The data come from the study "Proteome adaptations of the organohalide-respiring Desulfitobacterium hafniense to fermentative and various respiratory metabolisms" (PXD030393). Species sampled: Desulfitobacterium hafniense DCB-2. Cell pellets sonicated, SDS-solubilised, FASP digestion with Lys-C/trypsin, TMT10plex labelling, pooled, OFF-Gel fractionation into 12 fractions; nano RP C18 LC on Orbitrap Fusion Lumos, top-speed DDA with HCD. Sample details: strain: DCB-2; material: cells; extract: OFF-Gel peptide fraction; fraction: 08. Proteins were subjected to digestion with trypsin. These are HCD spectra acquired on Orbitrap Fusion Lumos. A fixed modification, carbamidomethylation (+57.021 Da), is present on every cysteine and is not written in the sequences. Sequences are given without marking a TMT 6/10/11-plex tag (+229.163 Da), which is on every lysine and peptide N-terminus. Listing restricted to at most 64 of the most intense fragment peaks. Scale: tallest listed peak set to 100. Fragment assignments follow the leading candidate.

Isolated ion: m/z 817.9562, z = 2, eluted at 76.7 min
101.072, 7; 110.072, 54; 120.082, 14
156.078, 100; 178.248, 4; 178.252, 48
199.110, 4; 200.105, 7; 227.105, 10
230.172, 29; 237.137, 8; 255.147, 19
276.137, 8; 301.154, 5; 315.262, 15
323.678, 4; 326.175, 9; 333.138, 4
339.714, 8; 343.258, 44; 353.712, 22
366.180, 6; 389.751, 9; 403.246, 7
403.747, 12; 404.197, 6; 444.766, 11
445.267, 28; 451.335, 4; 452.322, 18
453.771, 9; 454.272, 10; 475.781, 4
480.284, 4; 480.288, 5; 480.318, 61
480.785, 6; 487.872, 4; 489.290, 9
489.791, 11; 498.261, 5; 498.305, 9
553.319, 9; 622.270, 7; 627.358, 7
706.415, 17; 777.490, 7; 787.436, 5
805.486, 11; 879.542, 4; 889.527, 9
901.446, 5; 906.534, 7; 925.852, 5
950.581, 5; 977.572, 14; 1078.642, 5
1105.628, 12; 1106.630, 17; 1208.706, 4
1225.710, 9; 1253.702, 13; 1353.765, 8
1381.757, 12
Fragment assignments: 156.078 y(1) +H | 255.147 y(2) +V | 343.258 b(1) +L | 480.318 b(2) +H | 706.415 b(4) +PE | 805.486 b(5) +V | 906.534 b(6) +T | 453.771 b(6)++ | 977.572 b(7) +A | 489.290 b(7)++ | 1105.628 b(8) +Q | 553.319 b(8)++ | 237.137 y(2)-H2O | 366.180 y(3)-NH3 | 444.766 b(6)-H2O++ | 480.284 b(7)-H2O++ | 315.262 a(1) | 452.322 a(2) | 777.490 a(5) | 199.110 PE-CO internal | 200.105 AQ internal | 227.105 PE internal | 276.137 QF internal | 301.154 TAQ internal | 326.175 PEV internal | 404.197 QFQ internal | 498.261 PEVTA internal | 101.072 imm. Q | 110.072 imm. H | 120.082 imm. F | 230.172 intact tag | 454.272 b(6)++ iso1
Likeliest peptide: LHPEVTAQFQVH
ID confidence: very strong
PTMs: only the fixed ones
Chemical formula: C72[13C]4H116N19[15N]O20
Calculated monoisotopic mass: 1633.8779 Da
Mass error: +12.2 ppm
Intensity explained: 64%
Cleavages seen: 9 of 11
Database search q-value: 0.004
Neutral mass: 1633.898 Da
Cleavage: one end was not made by the enzyme